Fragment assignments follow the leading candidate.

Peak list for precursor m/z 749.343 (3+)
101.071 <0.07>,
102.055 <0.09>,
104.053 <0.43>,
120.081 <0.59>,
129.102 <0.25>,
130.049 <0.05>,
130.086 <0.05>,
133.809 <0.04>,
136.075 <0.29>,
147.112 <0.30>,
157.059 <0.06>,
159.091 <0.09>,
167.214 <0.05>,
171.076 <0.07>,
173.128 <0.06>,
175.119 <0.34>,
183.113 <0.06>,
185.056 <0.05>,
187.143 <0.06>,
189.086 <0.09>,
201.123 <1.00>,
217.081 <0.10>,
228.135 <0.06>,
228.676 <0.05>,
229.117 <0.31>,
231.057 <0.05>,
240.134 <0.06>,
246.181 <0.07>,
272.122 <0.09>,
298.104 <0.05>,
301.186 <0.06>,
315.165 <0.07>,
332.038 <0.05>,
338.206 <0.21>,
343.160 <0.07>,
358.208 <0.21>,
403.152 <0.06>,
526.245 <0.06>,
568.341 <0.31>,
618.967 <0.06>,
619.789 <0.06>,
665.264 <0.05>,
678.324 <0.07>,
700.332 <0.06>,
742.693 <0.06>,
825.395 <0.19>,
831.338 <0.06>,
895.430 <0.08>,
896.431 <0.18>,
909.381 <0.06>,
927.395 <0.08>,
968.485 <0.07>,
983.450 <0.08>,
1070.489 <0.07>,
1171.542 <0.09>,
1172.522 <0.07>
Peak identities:
147.112 y1
246.181 y2
678.324 y6
825.395 y7
896.431 y8
1070.489 y10
1171.542 y11
229.117 b2
343.160 b3
831.338 b8
129.102 y1-18
130.086 y1-17
927.395 b9-17
201.123 a2
315.165 a3
171.076 int. TS-18
189.086 int. TS
217.081 int. DT
228.135 int. LN
101.071 imm(Q)
104.053 imm(M)
120.081 imm(F)
Plausible peptides: {"DLNSQADSLMTSSAFDTSQ(+0.98)VK": "very strong"}
Mods: deamidation on Q19
Formula: C92H148N24O39S
Monoisotopic mass: 2245.0056 Da
Intensity explained: 58%
Source protein: Spectrin alpha chain, non-erythrocytic 1 (SPTAN1, Q13813)
Species: Homo sapiens
Residues the ladder does not order: D1-L2, S4-S8, L9-M10, D16-Q19

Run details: The specimen is from Homo sapiens. Conditions of this sample: run type: fraction series; material: post-mortem brain tissue; clinical group: dementia; fraction: ERLIC fraction 13. Proteins were proteolysed with trypsin. The spectra were recorded with HCD fragmentation.